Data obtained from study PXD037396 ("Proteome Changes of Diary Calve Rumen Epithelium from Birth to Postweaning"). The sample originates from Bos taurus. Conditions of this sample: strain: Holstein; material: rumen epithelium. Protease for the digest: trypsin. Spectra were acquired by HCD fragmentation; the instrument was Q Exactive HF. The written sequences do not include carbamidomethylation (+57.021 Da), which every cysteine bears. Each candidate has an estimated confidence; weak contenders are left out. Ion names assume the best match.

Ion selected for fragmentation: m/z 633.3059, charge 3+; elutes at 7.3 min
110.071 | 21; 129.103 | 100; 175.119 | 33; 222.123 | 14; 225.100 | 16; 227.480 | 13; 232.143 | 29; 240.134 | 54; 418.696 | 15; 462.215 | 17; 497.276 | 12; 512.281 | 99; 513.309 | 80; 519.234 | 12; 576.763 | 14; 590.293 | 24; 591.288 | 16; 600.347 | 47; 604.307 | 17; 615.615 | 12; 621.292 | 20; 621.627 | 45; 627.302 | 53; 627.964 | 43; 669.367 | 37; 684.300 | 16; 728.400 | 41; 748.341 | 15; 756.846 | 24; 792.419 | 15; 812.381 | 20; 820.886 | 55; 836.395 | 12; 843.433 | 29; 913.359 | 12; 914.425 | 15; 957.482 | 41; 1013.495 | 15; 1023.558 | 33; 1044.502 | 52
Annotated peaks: 175.119 = y1 +R, 513.309 = y4 +PQI, 600.347 = y5 +S, 728.400 = y6 +Q, 843.433 = y7 +D, 957.482 = y8 +N, 1044.502 = y9 +S, 591.288 = y10++ +H, 756.846 = y13++ +EDS, 820.886 = y14++ +K, 590.293 = y15+++ +K, 812.381 = y14-NH3++, 240.134 = b2-H2O, 497.276 = b4-H2O, 836.395 = b7-H2O, 418.696 = b7-H2O++, 462.215 = b8-H2O++, 519.234 = b9-H2O++, 684.300 = b12-H2O++, 627.302 = parent-H2O+++, 225.100 = internal SH, 110.071 = immonium H
Putative peptide: EKKEDSHSNDQSPQIR (very strong, 99%)
Modified residues: none; Elemental formula: C76H124N26O31; Mass error: +1.7 ppm; Protein match: Echinoderm microtubule-associated protein-like 4 (EML4, A0AAA9S0H3); Taxon: Bos taurus; Precursor neutral mass: 1896.896 Da